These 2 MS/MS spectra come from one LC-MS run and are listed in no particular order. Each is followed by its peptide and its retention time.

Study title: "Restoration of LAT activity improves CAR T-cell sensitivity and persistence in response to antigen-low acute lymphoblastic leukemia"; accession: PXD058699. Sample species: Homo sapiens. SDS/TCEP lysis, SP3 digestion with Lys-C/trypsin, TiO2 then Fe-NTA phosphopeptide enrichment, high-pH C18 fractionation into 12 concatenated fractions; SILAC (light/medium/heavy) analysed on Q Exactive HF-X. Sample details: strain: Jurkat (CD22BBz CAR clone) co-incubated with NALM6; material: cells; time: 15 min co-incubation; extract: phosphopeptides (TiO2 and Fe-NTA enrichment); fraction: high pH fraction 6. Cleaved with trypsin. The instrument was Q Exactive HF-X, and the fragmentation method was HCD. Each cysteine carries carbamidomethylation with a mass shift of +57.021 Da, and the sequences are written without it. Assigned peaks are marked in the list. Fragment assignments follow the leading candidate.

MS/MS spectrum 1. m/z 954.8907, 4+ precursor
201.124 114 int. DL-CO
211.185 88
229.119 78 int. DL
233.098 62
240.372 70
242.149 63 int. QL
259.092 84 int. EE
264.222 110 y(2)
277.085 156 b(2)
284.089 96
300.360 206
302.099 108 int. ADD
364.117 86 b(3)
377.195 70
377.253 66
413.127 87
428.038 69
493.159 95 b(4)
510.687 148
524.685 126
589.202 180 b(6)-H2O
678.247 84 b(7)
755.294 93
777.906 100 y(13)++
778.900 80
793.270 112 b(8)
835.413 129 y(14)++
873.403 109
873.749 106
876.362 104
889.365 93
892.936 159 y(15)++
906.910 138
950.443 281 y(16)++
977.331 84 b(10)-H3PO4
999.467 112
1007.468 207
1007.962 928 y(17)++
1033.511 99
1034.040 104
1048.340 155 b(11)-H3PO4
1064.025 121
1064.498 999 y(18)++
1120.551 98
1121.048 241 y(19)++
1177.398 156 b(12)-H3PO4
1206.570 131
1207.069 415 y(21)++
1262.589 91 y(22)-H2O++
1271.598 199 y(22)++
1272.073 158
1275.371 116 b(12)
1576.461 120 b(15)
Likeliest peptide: M(+15.99)ESEGGADDS(+79.97)AEEGDLLDDDDNEDR(+6.02)GDDQLELIK(+4.03) (confident)
Elution time: 97.8 minutes

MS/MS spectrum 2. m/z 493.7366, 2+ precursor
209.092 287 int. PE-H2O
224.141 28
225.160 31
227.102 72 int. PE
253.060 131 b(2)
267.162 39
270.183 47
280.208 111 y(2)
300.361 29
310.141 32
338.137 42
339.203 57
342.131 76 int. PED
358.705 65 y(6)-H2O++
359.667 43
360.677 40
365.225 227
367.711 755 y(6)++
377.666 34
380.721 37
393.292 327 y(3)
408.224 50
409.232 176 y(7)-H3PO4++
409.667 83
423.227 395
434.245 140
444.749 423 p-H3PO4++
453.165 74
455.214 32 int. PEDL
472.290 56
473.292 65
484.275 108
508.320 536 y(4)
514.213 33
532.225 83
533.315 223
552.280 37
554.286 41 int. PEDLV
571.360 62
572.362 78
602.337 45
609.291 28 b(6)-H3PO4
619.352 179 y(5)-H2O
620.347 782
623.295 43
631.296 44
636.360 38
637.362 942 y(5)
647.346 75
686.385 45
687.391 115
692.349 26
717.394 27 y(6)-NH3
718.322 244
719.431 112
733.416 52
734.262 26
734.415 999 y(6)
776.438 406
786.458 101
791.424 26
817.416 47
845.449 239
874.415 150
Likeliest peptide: AT(+79.97)PEDLVR(+6.02) (confident)
Elution time: 44.6 minutes